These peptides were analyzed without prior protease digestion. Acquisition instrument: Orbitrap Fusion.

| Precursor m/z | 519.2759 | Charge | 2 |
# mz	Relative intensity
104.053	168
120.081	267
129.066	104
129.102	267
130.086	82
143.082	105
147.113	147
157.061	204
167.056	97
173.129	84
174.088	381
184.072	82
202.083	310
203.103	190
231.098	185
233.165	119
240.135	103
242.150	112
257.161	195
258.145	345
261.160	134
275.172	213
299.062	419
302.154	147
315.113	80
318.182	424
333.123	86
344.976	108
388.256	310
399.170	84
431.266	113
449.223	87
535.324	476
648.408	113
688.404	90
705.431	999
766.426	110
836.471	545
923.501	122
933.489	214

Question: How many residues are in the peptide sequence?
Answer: A total of 9 residues.

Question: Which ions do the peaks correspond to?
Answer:
immonium M: 104.053
immonium F: 120.081
y1-18: 129.102
y1-17: 130.086
y1: 147.113
a2: 174.088
b2-18: 184.072
b2: 202.083
int(LF-28): 233.165
int(LQ): 242.150
y2-18: 257.161
y2-17: 258.145
int(LF): 261.160
y2: 275.172
int(MGL): 302.154
b3-18: 315.113
int(GLF): 318.182
b3: 333.123
y3: 388.256
int(GLFL): 431.266
int(MGLF): 449.223
y4: 535.324
y5: 648.408
y6-17: 688.404
y6: 705.431
y7: 836.471
y8: 923.501

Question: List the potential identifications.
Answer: NSMGLFLQK (0.99)